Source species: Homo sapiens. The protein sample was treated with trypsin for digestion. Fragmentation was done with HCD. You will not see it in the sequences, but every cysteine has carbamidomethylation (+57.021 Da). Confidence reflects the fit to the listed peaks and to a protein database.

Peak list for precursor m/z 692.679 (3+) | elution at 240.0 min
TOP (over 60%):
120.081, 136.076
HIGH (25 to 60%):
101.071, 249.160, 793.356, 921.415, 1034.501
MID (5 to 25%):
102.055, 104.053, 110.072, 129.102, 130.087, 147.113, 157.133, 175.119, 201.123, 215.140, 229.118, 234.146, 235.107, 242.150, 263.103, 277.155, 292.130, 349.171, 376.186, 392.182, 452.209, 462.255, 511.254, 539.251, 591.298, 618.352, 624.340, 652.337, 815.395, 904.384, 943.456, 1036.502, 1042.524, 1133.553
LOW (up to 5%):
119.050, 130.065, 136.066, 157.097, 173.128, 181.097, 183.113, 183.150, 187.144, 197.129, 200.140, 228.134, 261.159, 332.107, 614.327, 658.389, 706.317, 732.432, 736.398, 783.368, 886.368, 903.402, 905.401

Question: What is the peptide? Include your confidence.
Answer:
1. YIDFLYQVLQSDELDSK, probability 99%

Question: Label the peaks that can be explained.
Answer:
101.071: imm Q
102.055: imm E
120.081: imm F
129.102: y1-18
130.087: y1-17
136.076: imm Y
147.113: y1
200.140: QV-28 internal
201.123: ID-28 internal
228.134: QV internal
229.118: ID internal
234.146: y2
235.107: DF-28 internal
242.150: LQ internal
249.160: a2
261.159: FL internal
263.103: DF internal
277.155: b2
292.130: YQ internal
332.107: SDE internal
349.171: y3
376.186: IDF internal
392.182: b3
452.209: y8-18^2
462.255: y4
511.254: a4
539.251: b4
591.298: y5
624.340: a5
652.337: b5
706.317: y6
793.356: y7
815.395: b6
903.402: y8-18
904.384: y8-17
921.415: y8
943.456: b7
1034.501: y9
1042.524: b8
1133.553: y10